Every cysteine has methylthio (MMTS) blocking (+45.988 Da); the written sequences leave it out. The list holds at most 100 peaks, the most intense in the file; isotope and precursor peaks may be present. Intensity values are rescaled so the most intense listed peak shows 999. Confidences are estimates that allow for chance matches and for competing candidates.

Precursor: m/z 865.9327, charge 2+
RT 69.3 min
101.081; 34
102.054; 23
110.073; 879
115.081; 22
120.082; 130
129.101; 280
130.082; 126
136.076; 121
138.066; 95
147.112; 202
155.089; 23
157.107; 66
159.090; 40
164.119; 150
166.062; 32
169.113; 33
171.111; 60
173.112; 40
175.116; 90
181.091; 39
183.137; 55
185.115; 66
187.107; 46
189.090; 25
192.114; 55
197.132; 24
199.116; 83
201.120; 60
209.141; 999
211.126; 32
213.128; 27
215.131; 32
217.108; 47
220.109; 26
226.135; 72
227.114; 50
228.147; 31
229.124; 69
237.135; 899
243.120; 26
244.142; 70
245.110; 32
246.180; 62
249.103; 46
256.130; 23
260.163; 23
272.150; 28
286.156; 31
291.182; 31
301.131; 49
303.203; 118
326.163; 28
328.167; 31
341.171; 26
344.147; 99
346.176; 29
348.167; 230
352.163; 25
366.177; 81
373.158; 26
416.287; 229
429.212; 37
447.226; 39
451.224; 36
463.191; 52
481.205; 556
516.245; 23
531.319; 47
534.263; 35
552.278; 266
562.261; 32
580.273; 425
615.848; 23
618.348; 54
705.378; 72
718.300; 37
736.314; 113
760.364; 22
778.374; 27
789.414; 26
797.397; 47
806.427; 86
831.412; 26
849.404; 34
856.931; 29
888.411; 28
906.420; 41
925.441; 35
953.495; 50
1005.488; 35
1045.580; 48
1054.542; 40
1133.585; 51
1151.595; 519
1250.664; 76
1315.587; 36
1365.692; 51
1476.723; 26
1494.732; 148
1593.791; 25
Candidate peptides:
  HVEDVPTFTSSDLGVK, near certain, 99%
PTMs: none | Cleavages seen: 15 of 15 | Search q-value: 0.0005
Explained peaks:
147.112: y1
246.180: y2
303.203: y3
416.287: y4
531.319: y5
618.348: y6
705.378: y7
806.427: y8
953.495: y9
1054.542: y10
1151.595: y11
1250.664: y12
1365.692: y13
1494.732: y14
1593.791: y15
797.397: y15++
237.135: b2
366.177: b3
481.205: b4
580.273: b5
778.374: b7
925.441: b8
1315.587: b12
129.101: y1-H2O
1133.585: y11-H2O
1476.723: y14-H2O
348.167: b3-H2O
463.191: b4-H2O
562.261: b5-H2O
760.364: b7-H2O
209.141: a2
552.278: a5
856.931: precursor-H2O++
328.167: internal PTF-H2O
344.147: internal VED
346.176: internal PTF
447.226: internal PTFT
102.054: Imm-E
110.073: Imm-H
120.082: Imm-F

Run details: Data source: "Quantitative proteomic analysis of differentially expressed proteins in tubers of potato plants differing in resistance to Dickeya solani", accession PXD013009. Taxon: Solanum tuberosum. Lyophilized tuber tissue solubilized in ammonium bicarbonate/SDS, acetone precipitated, Lys-C and trypsin digested; nanoACQUITY BEH C18 nano-LC (5-35% acetonitrile, 180 min) coupled to Q Exactive, data-dependent MS/MS. The digesting enzyme was trypsin. The spectra were recorded on Q Exactive.